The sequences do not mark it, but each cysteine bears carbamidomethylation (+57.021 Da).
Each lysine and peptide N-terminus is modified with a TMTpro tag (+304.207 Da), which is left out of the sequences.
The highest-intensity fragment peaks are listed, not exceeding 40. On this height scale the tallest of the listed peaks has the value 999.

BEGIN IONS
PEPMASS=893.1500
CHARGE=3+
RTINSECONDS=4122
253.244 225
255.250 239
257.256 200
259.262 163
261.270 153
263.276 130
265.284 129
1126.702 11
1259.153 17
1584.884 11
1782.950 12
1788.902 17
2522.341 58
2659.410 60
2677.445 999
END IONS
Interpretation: TSQETELQNTDDGAKK [60%]; else none of these [40%]
Observed mass: 2676.428 Da
Assigned peaks:
y5: 1126.702
y9: 1584.884
parent: 2677.445

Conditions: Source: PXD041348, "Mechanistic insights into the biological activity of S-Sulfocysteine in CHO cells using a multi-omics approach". Species: Cricetulus griseus. Experimental condition: run type: fraction series; strain: CHO-K1 GS; material: cells; extract: tryptic peptides, high pH reversed-phase fraction; fraction: fraction 2. Peptides were produced with trypsin as the protease. These spectra were measured on timsTOF Pro.